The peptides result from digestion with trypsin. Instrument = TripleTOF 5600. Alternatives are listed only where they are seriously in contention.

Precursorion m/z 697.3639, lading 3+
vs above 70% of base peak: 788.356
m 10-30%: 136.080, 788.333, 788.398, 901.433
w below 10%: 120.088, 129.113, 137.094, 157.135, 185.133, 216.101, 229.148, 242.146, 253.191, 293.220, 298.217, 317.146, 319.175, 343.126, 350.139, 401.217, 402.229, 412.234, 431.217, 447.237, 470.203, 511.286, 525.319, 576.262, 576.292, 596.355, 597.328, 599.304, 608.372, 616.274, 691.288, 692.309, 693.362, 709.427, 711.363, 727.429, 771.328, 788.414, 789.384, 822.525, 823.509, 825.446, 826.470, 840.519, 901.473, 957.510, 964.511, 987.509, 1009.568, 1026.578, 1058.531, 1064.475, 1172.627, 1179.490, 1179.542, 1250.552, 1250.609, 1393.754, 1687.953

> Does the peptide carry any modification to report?
Negative.

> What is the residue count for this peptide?
The peptide is 19 residues long.

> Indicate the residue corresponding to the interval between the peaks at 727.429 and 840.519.
With a residue mass of 113.084, leucine or isoleucine (L/I) matches the gap of 113.090.

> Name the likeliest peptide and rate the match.
ALILTNTIADYLPDEQSGR
Confidence: 99%

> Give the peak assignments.
129.113,imm R
157.135,a2
185.133,b2
216.101,internal-TN
298.217,b3
317.146,internal-TNT
319.175,y3
350.139,internal-ADY
447.237,y4
576.262,y5
608.372,b6-H2O
691.288,y6
709.427,b7-H2O
727.429,b7
771.328,y7-NH3
788.356,y7
822.525,b8-H2O
823.509,b8-NH3
840.519,b8
901.433,y8
1009.568,b10-NH3
1026.578,b10
1064.475,y9
1172.627,b11-NH3
1179.542,y10
1250.552,y11

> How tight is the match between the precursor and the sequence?
The error is +0.3 ppm, given a calculated m/z of 697.3637.

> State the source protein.
ATP-dependent zinc metalloprotease FTSH 11 chloroplastic/mitochondrial (ZEAMMB73_Zm00001d044201, A0A1D6NJI2, Zea mays), residues 197 to 215 (shared; other genes: 4).

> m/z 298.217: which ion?
The ion at m/z 298.217 is b3, corresponding to the first 3 residues (ALI), charge 1+.

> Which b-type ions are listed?
b2, b3, b7, b8 and b10.